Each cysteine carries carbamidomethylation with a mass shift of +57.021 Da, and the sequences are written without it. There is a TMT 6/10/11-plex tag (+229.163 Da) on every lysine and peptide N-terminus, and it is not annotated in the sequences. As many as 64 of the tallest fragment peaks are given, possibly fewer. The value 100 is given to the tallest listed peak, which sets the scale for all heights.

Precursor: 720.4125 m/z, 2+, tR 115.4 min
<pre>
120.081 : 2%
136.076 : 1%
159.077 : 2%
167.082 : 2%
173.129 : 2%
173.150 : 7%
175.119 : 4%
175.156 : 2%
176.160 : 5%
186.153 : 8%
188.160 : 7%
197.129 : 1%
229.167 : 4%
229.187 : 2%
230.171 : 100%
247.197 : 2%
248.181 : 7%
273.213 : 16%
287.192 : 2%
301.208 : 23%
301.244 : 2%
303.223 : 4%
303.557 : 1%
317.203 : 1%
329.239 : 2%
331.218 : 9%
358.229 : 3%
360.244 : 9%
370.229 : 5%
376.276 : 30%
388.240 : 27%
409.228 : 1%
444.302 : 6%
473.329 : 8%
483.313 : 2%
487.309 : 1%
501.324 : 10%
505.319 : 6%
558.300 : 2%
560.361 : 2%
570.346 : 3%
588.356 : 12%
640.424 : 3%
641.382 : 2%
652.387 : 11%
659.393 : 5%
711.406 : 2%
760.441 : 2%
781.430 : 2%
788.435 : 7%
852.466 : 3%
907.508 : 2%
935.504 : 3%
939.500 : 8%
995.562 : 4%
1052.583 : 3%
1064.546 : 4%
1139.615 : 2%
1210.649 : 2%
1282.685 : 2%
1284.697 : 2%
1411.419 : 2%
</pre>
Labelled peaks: cleaved tag (230.171), y1 (376.276), b2 (388.240), b1 (301.208), a1 (273.213), b4 (588.356), y3 (652.387), b3 (501.324), a2 (360.244), y6 (939.500), a3 (473.329), b6 (788.435), y2 (505.319), b2-H2O (370.229), b5 (659.393), b8 (1064.546), b7 (935.504), y5 (852.466), b4-H2O (570.346), y7 (1052.583), y8 (1139.615), precursor-H2O++ (711.406), b3-H2O (483.313), a6 (760.441), b5-H2O (641.382), imm F (120.081), a4 (560.361), internal SA (159.077), y4 (781.430), a7 (907.508), y2-H2O (487.309)
Possible sequences:
  ASISAEFEK | confident
Monoisotopic mass: 1438.8073 Da
Error: +2.2 ppm
Intensity explained: 76%
Backbone bonds with an ion: 8 of 8
Protein match: Uncharacterized protein (EMIHUDRAFT_462358, R1DML5)
Species: Emiliania huxleyi
Residues whose order the peaks leave open: none

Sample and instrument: Species sampled: Emiliania huxleyi. The proteins had been digested by trypsin. Acquired on Q Exactive HF with HCD.